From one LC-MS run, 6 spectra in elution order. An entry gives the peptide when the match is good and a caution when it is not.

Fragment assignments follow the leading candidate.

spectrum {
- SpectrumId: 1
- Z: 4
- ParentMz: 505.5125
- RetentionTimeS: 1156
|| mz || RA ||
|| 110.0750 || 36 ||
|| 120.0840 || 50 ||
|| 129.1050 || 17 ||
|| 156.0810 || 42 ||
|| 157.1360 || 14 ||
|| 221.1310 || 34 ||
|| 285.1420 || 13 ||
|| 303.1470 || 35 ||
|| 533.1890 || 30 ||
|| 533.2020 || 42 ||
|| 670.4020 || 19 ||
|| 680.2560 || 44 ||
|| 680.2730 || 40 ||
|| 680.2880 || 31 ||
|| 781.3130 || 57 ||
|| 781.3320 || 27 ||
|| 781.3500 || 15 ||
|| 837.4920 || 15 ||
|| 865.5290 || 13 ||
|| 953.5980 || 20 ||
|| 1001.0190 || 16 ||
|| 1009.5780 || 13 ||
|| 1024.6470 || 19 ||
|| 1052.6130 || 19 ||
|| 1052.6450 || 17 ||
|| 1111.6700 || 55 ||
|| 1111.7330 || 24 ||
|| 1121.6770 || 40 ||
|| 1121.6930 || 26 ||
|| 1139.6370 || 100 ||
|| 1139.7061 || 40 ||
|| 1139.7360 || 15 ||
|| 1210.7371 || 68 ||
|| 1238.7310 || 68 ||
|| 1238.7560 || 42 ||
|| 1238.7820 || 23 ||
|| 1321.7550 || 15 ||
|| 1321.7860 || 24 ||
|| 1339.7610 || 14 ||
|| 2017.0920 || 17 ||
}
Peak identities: 120.08 (immonium F); 157.14 (a2); 303.15 (y2); 533.20 (y4); 670.40 (b14^2+); 680.27 (y5); 781.31 (y6); 1024.65 (a11); 1052.65 (b11); 1121.68 (b12-H2O); 1210.74 (a13); 1238.73 (b13); 1321.76 (b14-H2O); 1339.76 (b14)
Best match: AIASRVRGAVASVTFDDFH
Estimated probability: 90%
Alternatives: n/a

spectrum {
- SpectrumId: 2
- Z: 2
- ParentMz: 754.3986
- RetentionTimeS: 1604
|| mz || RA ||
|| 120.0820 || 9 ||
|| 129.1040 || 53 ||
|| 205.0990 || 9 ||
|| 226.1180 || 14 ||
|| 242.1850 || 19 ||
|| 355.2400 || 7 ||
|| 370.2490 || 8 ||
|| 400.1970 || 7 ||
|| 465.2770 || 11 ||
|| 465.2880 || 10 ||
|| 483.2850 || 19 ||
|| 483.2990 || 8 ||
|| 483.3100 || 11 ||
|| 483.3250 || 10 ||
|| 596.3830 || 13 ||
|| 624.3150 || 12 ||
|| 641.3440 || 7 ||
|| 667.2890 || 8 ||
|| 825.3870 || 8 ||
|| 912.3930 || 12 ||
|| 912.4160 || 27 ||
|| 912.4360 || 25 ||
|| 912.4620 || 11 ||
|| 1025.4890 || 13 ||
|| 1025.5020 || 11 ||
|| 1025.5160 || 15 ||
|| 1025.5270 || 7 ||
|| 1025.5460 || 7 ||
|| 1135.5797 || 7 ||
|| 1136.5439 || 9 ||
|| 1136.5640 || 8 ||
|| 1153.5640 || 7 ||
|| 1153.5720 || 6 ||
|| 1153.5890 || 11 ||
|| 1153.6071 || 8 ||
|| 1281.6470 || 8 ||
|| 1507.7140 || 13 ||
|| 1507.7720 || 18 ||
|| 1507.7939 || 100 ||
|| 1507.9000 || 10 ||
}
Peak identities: 120.08 (immonium F); 355.24 (b3); 465.28 (b4-H2O); 483.30 (b4); 483.33 (int LKQI); 596.38 (b5); 624.32 (y6); 641.34 (y12^2+); 825.39 (y8); 912.42 (y9); 1025.50 (y10); 1136.54 (y11-NH3); 1153.56 (y11); 1281.65 (y12); 1507.79 (parent)
Best match: (ac)-ALKQISSNKCFGGL
Estimated probability: 90%
Alternatives: n/a

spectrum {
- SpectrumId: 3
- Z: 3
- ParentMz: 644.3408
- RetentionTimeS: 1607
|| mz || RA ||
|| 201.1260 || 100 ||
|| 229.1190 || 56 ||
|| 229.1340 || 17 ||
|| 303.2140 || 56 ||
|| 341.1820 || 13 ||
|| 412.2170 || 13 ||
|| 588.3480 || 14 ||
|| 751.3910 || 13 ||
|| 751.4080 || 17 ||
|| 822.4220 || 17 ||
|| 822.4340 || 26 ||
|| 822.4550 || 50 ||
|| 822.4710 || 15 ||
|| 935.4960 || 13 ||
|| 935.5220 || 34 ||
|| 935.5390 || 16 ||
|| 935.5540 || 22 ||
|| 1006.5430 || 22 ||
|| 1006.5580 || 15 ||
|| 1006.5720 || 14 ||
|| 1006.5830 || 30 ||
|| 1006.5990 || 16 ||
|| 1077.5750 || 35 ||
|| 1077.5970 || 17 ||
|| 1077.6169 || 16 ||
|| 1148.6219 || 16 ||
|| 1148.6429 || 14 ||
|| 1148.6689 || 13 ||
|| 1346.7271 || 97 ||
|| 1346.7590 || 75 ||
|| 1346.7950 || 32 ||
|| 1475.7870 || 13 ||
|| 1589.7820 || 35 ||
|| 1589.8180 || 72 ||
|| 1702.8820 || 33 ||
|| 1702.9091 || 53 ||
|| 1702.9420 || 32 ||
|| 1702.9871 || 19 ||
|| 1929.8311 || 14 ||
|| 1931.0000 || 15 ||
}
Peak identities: 201.13 (a2); 229.12 (b2); 303.21 (y2); 1346.73 (y10); 1475.79 (y11); 1702.88 (y13); 1931.00 (parent)
Best match: EVVQELRM(ox)EQEQIKR
Estimated probability: 45%
Alternatives: VEINEEIQKRIEGLNF (confidence 10%)
The evidence is split between these peptides.

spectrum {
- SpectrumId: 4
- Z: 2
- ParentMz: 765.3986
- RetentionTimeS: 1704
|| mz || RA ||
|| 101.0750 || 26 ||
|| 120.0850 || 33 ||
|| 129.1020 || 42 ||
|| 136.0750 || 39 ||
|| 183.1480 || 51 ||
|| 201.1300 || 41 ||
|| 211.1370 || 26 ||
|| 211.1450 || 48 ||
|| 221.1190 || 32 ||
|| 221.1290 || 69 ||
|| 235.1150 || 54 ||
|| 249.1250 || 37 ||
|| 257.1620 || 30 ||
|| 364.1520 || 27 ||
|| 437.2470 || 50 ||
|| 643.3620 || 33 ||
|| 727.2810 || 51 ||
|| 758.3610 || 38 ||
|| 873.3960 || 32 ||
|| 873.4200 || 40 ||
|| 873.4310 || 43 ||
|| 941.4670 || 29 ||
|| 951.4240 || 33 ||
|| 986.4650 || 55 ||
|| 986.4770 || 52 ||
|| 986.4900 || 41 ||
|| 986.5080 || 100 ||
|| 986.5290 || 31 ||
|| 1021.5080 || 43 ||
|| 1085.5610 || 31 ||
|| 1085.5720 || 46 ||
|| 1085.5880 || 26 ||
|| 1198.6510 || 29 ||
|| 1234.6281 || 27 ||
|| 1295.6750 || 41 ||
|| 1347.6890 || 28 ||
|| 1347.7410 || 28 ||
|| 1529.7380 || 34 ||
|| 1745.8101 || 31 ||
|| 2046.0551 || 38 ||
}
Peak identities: 643.36 (y6); 873.40 (y8); 986.49 (y9); 986.53 (b9); 1085.56 (y10); 1198.65 (y11); 1295.68 (y12)
Best match: SFPLVLDDVNPSAR
Estimated probability: 90%
Alternatives: n/a

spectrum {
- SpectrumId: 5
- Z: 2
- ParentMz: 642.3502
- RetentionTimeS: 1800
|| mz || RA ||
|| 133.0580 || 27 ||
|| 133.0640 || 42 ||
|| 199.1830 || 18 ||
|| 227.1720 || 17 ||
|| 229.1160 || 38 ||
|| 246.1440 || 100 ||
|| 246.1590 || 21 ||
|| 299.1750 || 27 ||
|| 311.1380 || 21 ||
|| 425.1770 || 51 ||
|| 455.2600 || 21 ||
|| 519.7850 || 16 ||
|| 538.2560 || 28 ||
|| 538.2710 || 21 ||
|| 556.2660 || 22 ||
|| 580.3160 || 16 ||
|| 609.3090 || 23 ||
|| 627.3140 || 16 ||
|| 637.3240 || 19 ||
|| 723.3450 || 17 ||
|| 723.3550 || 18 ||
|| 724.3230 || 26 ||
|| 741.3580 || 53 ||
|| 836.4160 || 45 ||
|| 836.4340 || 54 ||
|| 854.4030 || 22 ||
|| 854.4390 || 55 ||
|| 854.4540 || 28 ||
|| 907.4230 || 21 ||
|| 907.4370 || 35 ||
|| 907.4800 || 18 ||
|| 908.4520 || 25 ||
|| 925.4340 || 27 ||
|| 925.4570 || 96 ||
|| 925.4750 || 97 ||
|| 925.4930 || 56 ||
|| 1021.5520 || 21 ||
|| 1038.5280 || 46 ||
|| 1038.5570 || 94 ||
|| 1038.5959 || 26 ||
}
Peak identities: 229.12 (y2-NH3); 246.14 (y2); 311.14 (b3-H2O); 425.18 (b5-H2O); 538.26 (b6-H2O); 556.27 (b6); 609.31 (b7-H2O); 627.31 (b7); 723.35 (b8-H2O); 724.32 (b8-NH3); 741.36 (b8); 836.43 (b9-H2O); 854.44 (b9); 907.48 (b10-H2O); 908.45 (b10-NH3); 925.48 (b10); 1038.56 (b11)
Best match: EAQGGLANIAILN
Estimated probability: 99%
Alternatives: n/a

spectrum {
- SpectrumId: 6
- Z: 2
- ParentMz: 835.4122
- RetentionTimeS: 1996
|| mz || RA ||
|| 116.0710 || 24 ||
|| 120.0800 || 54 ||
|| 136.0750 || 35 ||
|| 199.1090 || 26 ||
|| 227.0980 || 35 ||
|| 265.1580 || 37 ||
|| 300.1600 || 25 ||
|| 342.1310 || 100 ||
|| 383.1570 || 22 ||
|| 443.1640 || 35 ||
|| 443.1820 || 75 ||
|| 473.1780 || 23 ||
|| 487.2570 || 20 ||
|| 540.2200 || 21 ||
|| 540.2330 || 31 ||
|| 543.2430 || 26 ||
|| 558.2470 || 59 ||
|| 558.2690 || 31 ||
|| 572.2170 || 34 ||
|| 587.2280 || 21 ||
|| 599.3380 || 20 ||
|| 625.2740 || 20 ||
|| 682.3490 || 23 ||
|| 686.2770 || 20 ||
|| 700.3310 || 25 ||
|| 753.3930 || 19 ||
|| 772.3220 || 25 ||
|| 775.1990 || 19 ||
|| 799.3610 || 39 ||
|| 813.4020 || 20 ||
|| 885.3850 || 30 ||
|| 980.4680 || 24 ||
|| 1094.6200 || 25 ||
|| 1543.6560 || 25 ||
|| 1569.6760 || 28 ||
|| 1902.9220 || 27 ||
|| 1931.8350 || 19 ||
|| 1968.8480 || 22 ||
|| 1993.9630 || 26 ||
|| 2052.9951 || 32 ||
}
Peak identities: 116.07 (y1); 199.11 (y2-H2O); 300.16 (b3); 443.18 (y4-H2O); 540.23 (y5-H2O); 558.25 (y5)
Best match: LGEEAAEVLSIPEDTP
Estimated probability: 60%
Alternatives: n/a

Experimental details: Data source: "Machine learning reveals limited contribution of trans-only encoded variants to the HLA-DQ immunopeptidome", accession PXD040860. In terms of species, the sample is from Homo sapiens. Sample details: run type: fraction series; strain: IHW09090; material: HLA-homozygous B lymphoblastoid cells; medium: RPMI with 15% fetal bovine serum and sodium pyruvate; extract: HLA-DQ-bound peptides (SPVL3 antibody affinity eluate); fraction: RP-HPLC fraction 23. There was no protease digestion in this experiment. The experiment used TripleTOF 5600 as its mass spectrometer.